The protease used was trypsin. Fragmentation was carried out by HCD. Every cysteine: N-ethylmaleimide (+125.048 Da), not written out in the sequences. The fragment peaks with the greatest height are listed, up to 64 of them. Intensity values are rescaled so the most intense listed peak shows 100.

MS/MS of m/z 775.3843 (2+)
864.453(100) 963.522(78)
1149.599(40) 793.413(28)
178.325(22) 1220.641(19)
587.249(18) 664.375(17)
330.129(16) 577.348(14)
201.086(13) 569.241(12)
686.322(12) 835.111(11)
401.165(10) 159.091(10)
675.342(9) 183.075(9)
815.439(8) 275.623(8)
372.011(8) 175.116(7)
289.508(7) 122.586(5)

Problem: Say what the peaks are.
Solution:
ion	m/z
y1 +R	175.12
y5	577.35
y6 +S	664.38
y7 +E	793.41
y8 +A	864.45
y9 +V	963.52
y10 +W	1149.60
y11 +A	1220.64
y12(2+) +E	675.34
b2 +EA	201.09
b3 +E	330.13
b4 +A	401.17
b5 +W	587.25
b2-H2O	183.08
Imm-W	159.09

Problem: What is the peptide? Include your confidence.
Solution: EAEAWVAESGFVVR - 0.99

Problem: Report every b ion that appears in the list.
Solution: b2, b3, b4 and b5.

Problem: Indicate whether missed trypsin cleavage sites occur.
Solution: No site was missed.

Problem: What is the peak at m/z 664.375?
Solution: m/z 664.375 is due to y6, that is, the last 6 residues (SGFVVR), charge 1+.

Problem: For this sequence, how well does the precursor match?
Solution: Taking 775.3859 as the calculated m/z, the error equals -2.1 ppm.